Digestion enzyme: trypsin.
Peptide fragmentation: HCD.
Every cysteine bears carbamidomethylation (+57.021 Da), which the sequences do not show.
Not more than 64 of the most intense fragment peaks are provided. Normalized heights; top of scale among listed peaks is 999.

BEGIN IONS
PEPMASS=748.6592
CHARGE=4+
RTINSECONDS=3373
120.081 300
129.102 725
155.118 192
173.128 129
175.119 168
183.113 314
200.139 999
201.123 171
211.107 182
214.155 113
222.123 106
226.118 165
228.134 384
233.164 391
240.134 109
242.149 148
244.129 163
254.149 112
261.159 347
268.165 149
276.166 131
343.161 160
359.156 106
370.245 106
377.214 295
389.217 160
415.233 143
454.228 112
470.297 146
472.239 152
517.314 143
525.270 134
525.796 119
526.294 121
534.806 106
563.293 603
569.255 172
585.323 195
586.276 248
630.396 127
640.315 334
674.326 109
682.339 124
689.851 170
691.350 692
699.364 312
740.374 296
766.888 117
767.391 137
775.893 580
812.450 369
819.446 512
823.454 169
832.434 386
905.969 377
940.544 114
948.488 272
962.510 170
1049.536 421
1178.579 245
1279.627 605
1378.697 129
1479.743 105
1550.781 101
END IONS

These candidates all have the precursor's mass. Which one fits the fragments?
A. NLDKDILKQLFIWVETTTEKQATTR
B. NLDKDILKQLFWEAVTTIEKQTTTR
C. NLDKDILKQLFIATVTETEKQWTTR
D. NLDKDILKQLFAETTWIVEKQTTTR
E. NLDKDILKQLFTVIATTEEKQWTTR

Candidate C.

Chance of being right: 0.99
Ion assignments:
imm F 120.081
internal TV-CO 173.128
y1+ 175.119
internal TV-H2O 183.113
a2+ 200.139
internal TV 201.123
b2-NH3+ 211.107
internal QL-CO 214.155
b2+ 228.134
internal LF-CO 233.164
internal QL 242.149
internal DK 244.129
internal LF 261.159
y2+ 276.166
b3+ 343.161
internal DKD 359.156
internal LKQ 370.245
y3+ 377.214
internal QLF 389.217
b4-NH3+ 454.228
internal KDIL 470.297
internal LDKD 472.239
internal KQLF 517.314
y8++ 525.270
b9-H2O++ 525.796
b9-NH3++ 526.294
b9++ 534.806
y4+ 563.293
b5-NH3+ 569.255
y10++ 640.315
y5-NH3+ 674.326
b6-NH3+ 682.339
y11++ 689.851
y5+ 691.350
b6+ 699.364
y12++ 740.374
y13-H2O++ 766.888
y13-H2O++ isotope 767.391
y13++ 775.893
b7+ 812.450
y6+ 819.446
y14++ 832.434
y15++ 905.969
b8+ 940.544
y7+ 948.488
y16++ 962.510
y8+ 1049.536
y9+ 1178.579
y10+ 1279.627
y11+ 1378.697
y12+ 1479.743
y13+ 1550.781